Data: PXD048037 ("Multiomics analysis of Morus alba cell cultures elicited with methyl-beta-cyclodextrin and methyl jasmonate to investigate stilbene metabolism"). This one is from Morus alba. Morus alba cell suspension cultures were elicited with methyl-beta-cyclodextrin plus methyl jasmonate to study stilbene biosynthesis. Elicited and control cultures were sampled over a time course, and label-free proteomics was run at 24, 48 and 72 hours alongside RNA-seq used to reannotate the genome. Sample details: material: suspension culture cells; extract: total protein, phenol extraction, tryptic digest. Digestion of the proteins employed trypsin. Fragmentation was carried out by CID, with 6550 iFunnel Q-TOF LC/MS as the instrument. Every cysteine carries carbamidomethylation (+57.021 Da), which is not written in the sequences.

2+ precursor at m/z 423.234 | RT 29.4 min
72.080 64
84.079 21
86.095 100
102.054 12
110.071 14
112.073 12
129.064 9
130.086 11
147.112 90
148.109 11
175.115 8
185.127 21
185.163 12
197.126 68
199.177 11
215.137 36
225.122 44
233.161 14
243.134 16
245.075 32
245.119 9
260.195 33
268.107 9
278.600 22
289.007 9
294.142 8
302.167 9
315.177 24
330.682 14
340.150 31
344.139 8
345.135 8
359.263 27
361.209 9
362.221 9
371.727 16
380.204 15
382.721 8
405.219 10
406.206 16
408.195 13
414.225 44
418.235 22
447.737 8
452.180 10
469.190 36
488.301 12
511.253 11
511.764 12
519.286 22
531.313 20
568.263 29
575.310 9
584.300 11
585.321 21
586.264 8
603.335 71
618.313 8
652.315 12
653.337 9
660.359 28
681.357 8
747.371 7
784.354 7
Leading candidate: EIDEVIK, probability 90%; else EIDEVLK, probability 5%
I/L variants: identical fragment masses.
Molecular formula: C37H64N8O14; Intensity explained: 56%; Cleavages seen: 5 of 6; Observed mass: 844.453 Da; Stretches of unproven order: E1-I2
Annotated peaks for the first candidate:
ion	m/z
imm V	72.080
imm K-NH3	84.079
imm L/I	86.095
a1	102.054
y1-NH3	130.086
y1	147.112
a2	215.137
b2-H2O	225.122
b2	243.134
int. DE	245.075
y2	260.195
y5 2+	302.167
b3-H2O	340.150
y3	359.263
precursor-H2O 2+	414.225
b4-H2O	469.190
y4	488.301
b5-H2O	568.263
y5-H2O	585.321
b5	586.264
y5	603.335
b6-H2O	681.357